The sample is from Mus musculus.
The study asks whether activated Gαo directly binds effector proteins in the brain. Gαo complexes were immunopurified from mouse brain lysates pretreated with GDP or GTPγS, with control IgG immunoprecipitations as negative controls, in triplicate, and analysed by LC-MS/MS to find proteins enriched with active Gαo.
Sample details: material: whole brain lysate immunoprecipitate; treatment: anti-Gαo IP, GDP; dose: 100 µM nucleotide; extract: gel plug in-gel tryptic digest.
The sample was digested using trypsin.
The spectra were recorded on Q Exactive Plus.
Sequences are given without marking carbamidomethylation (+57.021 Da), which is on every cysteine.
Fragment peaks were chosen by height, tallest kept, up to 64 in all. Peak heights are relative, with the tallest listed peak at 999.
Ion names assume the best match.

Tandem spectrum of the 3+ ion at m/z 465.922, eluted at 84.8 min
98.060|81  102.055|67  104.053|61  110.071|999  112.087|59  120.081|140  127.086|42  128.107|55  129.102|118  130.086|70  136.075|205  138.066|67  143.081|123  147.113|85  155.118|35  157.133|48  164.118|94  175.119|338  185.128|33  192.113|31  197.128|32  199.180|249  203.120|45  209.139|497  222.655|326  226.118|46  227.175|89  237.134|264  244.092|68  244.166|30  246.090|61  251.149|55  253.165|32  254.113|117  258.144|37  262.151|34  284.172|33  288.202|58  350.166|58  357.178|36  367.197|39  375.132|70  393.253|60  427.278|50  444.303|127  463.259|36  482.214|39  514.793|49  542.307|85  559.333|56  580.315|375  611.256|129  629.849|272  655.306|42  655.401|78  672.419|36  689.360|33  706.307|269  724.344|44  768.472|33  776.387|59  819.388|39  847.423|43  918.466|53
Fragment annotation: 175.119 y1 | 444.303 y3 | 222.655 y3^2 | 559.333 y4 | 672.419 y5 | 393.253 y6^2 | 514.793 y8^2 | 580.315 y9^2 | 629.849 y10^2 | 237.134 b2 | 482.214 b4 | 611.256 b5 | 724.344 b6 | 427.278 y3-17 | 542.307 y4-17 | 768.472 y6-17 | 350.166 b3-18 | 209.139 a2 | 199.180 internal-LI-28 | 227.175 internal-LI | 244.092 internal-NE | 246.090 internal-MN | 357.178 internal-NEL | 375.132 internal-MNE | 102.055 E immonium | 104.053 M immonium | 110.071 H immonium | 112.087 R-17 immonium
Best candidate: HVMNELIDLRR
Estimated confidence: secure
Mods: none | Molecular formula: C59H102N20O17S | Calculated monoisotopic mass: 1394.7453 Da | Explained intensity: 65% | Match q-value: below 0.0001 | Protein match: Dedicator of cytokinesis protein 3 (Dock3, Q8CIQ7) | Protein positions: 117-127 | Order not fixed by the main ion series: L9-R10